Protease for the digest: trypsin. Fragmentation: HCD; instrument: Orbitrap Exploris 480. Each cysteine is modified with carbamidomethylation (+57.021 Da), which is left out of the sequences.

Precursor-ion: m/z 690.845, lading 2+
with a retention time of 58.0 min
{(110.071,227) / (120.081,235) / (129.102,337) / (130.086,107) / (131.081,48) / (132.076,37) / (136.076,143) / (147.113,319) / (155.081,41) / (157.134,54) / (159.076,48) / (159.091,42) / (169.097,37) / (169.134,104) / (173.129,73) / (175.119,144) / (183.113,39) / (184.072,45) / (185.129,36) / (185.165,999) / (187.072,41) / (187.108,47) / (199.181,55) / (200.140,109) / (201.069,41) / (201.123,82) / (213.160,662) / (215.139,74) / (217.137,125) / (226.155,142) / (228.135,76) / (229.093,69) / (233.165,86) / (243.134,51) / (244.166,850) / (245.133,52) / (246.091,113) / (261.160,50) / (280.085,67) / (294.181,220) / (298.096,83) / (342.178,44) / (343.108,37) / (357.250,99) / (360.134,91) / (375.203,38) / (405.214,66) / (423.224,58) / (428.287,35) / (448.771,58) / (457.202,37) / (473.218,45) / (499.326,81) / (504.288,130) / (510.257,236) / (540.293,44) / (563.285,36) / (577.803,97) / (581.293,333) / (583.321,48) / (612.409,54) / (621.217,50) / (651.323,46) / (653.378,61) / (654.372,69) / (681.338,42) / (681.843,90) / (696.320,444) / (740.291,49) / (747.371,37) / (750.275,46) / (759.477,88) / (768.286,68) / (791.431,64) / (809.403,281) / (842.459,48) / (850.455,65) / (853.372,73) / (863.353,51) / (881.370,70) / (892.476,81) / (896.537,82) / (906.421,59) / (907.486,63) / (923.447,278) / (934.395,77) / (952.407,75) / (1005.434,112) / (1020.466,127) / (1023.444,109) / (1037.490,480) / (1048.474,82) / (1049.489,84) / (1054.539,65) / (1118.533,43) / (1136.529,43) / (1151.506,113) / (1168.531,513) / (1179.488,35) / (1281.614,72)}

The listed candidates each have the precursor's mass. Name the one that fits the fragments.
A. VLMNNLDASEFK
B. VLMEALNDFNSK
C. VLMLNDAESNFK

VLMNNLDASEFK, candidate A.

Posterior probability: 99%
Annotation: 120.081 = imm F; 129.102 = y1-H2O; 130.086 = y1-NH3; 131.081 = internal AS-CO; 147.113 = y1; 159.076 = internal AS; 185.165 = a2; 187.072 = internal DA; 200.140 = internal NL-CO; 213.160 = b2; 217.137 = internal LM-CO; 228.135 = internal NL; 229.093 = internal NN; 245.133 = internal LM; 246.091 = internal MN; 294.181 = y2; 342.178 = internal NNL; 360.134 = internal MNN; 405.214 = y3-H2O; 423.224 = y3; 457.202 = internal NNLD; 473.218 = internal LMNN; 510.257 = y4; 563.285 = y5-H2O; 581.293 = y5; 681.843 = prec-H2O 2+; 696.320 = y6; 809.403 = y7; 906.421 = y8-NH3; 923.447 = y8; 1020.466 = y9-NH3; 1037.490 = y9; 1151.506 = y10-NH3; 1168.531 = y10; 1281.614 = y11